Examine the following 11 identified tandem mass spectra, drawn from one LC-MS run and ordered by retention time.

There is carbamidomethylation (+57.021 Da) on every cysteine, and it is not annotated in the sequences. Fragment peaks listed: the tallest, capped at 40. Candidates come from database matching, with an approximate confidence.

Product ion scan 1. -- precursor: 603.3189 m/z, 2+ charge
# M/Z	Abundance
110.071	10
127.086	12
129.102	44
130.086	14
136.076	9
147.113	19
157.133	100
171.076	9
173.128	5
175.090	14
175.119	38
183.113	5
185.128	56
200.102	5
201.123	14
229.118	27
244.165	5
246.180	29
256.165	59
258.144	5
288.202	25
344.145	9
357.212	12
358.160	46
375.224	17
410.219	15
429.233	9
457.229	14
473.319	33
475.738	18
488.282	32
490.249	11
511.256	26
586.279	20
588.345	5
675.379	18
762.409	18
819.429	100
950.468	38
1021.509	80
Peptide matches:
#1 AIAMGSSDGLKR	99%
Molecular formula: C49H88N16O17S; Calculated mass: 1204.6234 Da
Fragment matches: 819.429 y8, 157.133 a2, 1021.509 y10, 256.165 b3, 185.128 b2, 175.119 y1, 950.468 y9, 473.319 y4, 511.256 y10^2, 675.379 y6, 762.409 y7, 475.738 y9^2, 410.219 y8^2, 588.345 y5

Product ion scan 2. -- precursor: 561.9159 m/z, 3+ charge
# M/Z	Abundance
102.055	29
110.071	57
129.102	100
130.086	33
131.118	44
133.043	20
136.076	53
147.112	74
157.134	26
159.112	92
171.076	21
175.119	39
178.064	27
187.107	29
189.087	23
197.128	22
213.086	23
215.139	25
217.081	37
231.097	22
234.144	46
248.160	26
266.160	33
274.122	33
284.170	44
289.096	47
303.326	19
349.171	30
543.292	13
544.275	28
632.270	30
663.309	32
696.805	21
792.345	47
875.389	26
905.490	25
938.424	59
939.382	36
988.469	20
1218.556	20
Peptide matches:
#1 ICQTEIM[Oxidation]ESYEHK	99%
Molecular formula: C70H110N18O26S2; Calculated mass: 1682.7280 Da
Fragment matches: 129.102 y1-H2O, 147.112 y1, 110.071 immonium H, 136.076 immonium Y, 792.345 y6, 284.170 y2, 939.382 y7, 130.086 y1-NH3, 266.160 y2-H2O, 274.122 b2, 663.309 y5, 632.270 b5, 102.055 immonium E, 875.389 y7-CH4SO, 696.805 y11-H2O^2, 133.043 immonium C(cam), 988.469 y8-CH4SO, 1218.556 y10-CH4SO

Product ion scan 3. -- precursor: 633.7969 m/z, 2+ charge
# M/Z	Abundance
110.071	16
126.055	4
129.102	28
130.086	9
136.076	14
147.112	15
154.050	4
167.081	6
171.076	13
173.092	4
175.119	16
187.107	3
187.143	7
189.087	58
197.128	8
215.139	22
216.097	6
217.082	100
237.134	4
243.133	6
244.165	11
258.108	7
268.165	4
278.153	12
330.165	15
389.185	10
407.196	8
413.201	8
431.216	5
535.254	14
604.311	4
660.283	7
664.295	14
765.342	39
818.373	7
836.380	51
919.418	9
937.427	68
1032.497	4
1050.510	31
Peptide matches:
#1 SELTATEQEMK	99%
Molecular formula: C51H87N13O22S; Calculated mass: 1265.5809 Da
Fragment matches: 217.082 b2, 937.427 y8, 189.087 a2, 836.380 y7, 765.342 y6, 1050.510 y9, 129.102 y1-H2O, 215.139 internal LT, 330.165 b3, 147.112 y1, 535.254 y4, 664.295 y5, 278.153 y2, 389.185 y3-H2O, 919.418 y8-H2O, 130.086 y1-NH3, 407.196 y3, 413.201 b4-H2O, 197.128 internal LT-H2O, 258.108 internal EQ, 187.143 internal LT-CO, 818.373 y7-H2O, 243.133 internal EL, 431.216 b4, 1032.497 y9-H2O, 173.092 internal TA

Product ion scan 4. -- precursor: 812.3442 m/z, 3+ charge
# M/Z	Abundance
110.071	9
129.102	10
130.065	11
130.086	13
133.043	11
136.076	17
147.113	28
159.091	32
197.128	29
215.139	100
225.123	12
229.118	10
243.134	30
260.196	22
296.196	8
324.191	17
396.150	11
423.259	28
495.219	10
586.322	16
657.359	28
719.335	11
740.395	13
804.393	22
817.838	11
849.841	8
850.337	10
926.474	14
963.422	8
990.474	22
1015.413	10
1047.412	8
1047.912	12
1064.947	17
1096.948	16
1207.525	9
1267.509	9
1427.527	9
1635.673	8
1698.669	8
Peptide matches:
#1 ELVEEHPM[Oxidation]CSGCWM[Oxidation]AYYIK	99%
Molecular formula: C106H155N25O33S4; Calculated mass: 2434.0102 Da
Fragment matches: 215.139 a2, 159.091 immonium W, 243.134 b2, 657.359 y5, 147.113 y1, 423.259 y3, 260.196 y2, 804.393 y6, 990.474 y7, 136.076 immonium Y, 1064.947 y17-CH4SO^2, 324.191 b3-H2O, 586.322 y4, 1096.948 y17^2, 926.474 y7-CH4SO, 740.395 y6-CH4SO, 130.086 y1-NH3, 225.123 b2-H2O, 1047.912 y16^2 M+1, 133.043 immonium C(cam), 719.335 b6-H2O, 396.150 internal EEH, 817.838 y13-CH4SO^2, 495.219 internal VEEH, 229.118 internal VE, 850.337 y13^2 M+1, 129.102 y1-H2O, 1015.413 y16-CH4SO^2, 1267.509 b11-H2O, 1427.527 b12-H2O, 1207.525 y9, 110.071 immonium H, 849.841 y13^2, 963.422 b8-H2O, 1698.669 y13, 1047.412 y16^2

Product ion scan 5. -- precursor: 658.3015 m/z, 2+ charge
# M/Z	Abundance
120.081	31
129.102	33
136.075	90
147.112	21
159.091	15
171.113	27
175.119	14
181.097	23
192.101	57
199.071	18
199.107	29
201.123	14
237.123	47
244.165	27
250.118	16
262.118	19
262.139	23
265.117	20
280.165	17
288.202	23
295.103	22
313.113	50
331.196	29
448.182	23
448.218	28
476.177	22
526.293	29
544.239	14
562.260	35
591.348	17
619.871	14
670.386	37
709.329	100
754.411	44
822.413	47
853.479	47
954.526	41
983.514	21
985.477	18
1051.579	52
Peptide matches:
#1 ESNYIFNWDK	99%
Molecular formula: C61H82N14O19; Calculated mass: 1314.5881 Da
Fragment matches: 709.329 y5, 136.075 immonium Y, 313.113 b3-H2O, 822.413 y6, 562.260 y4, 129.102 y1-H2O, 120.081 immonium F, 448.218 y3, 262.139 y2, 476.177 b4-H2O, 147.112 y1, 985.477 y7, 199.071 b2-H2O, 159.091 immonium W
Apparently also in the isolation window: YTPTVYFISPK, 2+, precursor 658.35. Ions: 244.165 y2, 265.117 b2, 331.196 y3, 591.348 y5, 754.411 y6, 853.479 y7, 954.526 y8, 1051.579 y9

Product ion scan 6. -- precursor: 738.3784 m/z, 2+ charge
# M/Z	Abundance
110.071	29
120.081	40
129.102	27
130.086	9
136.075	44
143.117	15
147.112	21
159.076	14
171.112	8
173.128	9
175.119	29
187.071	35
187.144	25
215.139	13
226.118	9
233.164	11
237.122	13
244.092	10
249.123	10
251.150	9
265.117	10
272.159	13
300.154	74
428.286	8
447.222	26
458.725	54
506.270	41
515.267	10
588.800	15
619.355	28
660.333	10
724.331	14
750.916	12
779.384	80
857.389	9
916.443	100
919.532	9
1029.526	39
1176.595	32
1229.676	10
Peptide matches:
#1 DAIFLHCLPAYR	99%
Molecular formula: C68H102N18O17S; Calculated mass: 1474.7391 Da
Fragment matches: 916.443 y7, 779.384 y6, 300.154 b3, 458.725 y7^2, 136.075 immonium Y, 506.270 y4, 120.081 immonium F, 1029.526 y8, 187.071 b2, 1176.595 y9, 175.119 y1, 110.071 immonium H, 619.355 y5, 447.222 b4, 588.800 y9^2, 159.076 a2, 272.159 a3, 515.267 y8^2, 857.389 b7, 251.150 internal LH

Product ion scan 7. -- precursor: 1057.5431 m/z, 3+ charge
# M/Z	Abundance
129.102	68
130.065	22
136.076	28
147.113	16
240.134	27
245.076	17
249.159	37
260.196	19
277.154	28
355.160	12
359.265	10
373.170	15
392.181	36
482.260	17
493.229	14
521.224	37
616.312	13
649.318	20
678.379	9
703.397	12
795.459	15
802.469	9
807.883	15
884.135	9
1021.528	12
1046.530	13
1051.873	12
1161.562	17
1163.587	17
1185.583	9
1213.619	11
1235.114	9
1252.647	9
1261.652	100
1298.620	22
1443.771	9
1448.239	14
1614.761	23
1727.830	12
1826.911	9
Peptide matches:
#1 YIDDKPVAIDTIVVSTQHDEEVSQEVLK	90%
Molecular formula: C139H224N34O50; Calculated mass: 3169.6031 Da
Fragment matches: 129.102 y1-H2O, 249.159 a2, 392.181 b3, 136.076 immonium Y, 277.154 b2, 260.196 y2, 147.113 y1, 616.312 b11^2, 703.397 y6, 1727.830 y15, 1051.873 precursor-NH3^3, 359.265 y3, 1826.911 y16, 1443.771 b13, 802.469 y7

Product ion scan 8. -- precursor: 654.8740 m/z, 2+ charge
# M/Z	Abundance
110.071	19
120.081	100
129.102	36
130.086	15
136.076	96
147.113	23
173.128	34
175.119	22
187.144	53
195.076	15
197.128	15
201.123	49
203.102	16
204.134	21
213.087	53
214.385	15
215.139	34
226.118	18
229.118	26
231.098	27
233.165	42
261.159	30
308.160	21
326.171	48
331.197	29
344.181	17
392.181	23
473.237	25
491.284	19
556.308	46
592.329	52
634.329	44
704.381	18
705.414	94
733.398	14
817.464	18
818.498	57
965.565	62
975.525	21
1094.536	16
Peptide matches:
#1 ETIFIITSSLGK	99%
Molecular formula: C60H101N13O19; Calculated mass: 1307.7337 Da
Fragment matches: 120.081 immonium F, 705.414 y7, 965.565 y9, 818.498 y8, 213.087 b2-H2O, 187.144 internal TI-CO, 592.329 y6, 201.123 internal SL, 326.171 b3-H2O, 233.165 internal IF-CO, 129.102 y1-H2O, 215.139 internal TI, 173.128 internal SL-CO, 261.159 internal IF, 231.098 b2, 473.237 b4-H2O, 147.113 y1, 204.134 y2, 491.284 y5, 344.181 b3, 203.102 a2, 197.128 internal TI-H2O, 130.086 y1-NH3

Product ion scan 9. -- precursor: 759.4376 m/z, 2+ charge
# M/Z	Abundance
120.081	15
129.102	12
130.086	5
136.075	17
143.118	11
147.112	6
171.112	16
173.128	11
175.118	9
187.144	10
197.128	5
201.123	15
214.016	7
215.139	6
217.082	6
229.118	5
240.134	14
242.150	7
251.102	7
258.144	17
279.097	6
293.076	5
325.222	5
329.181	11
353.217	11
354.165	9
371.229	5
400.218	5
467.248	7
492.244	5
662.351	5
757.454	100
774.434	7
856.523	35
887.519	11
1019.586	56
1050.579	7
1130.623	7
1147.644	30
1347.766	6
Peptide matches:
#1 AVSLQYVPTAILSR	99%
Molecular formula: C69H116N18O20; Calculated mass: 1516.8613 Da
Fragment matches: 757.454 y7, 1019.586 y9, 856.523 y8, 1147.644 y10, 258.144 b3, 136.075 immonium Y, 171.112 b2, 201.123 internal SL, 240.134 b3-H2O, 173.128 internal SL-CO, 353.217 b4-H2O, 329.181 internal SLQ, 143.118 a2, 175.118 y1, 242.150 internal LQ, 1130.623 y10-NH3, 1347.766 y12, 197.128 internal VP, 371.229 b4, 662.351 b6, 492.244 internal SLQY

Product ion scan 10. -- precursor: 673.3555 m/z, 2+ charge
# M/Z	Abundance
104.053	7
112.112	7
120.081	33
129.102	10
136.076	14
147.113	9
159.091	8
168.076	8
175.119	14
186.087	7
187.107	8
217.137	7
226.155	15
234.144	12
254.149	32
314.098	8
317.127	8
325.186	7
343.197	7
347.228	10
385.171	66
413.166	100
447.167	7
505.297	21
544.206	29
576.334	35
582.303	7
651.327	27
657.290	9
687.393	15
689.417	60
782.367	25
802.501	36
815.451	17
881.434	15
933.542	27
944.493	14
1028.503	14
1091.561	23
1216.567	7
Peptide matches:
#1 [Gln->pyro-Glu]-QSDVMILAGTLSK	99%
Molecular formula: C58H100N14O20S; Calculated mass: 1344.6959 Da
Fragment matches: 413.166 b4, 385.171 a4, 689.417 y7, 802.501 y8, 576.334 y6, 544.206 b5, 933.542 y9, 505.297 y5, 234.144 y2, 129.102 y1-H2O, 347.228 y3, 147.113 y1, 657.290 b6, 314.098 b3, 343.197 internal LAGT, 104.053 immonium M

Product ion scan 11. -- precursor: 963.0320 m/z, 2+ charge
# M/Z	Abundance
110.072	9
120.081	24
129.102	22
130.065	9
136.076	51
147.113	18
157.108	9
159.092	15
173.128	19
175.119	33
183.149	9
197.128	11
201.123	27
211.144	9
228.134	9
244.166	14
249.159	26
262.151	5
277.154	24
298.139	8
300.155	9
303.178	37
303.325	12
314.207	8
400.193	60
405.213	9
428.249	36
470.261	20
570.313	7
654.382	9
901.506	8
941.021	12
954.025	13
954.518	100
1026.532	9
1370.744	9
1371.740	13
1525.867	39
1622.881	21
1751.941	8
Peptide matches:
#1 RQDGNTGAILIQLLEQR	90%
Molecular formula: C81H141N27O27; Calculated mass: 1924.0490 Da
Fragment matches: 954.518 precursor-NH3^2, 400.193 b3, 1525.867 y14, 303.178 y2, 175.119 y1, 1622.881 b15, 954.025 precursor-H2O^2, 1026.532 b10, 157.108 y1-H2O, 1751.941 y16-NH3, 570.313 b11^2

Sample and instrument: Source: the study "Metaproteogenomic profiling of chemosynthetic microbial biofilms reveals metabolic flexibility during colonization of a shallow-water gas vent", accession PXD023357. The sample: organism: microbial mat metagenome (Epsilon- and Gammaproteobacteria); material: filamentous microbial biofilm; setting: shallow-water marine gas vent, about 3 m depth; extract: total protein, Laemmli buffer and urea, in-gel trypsin digest; method: label-free nanoLC-MS/MS, C18, Q Exactive HF, data-dependent acquisition. Digestion enzyme: trypsin.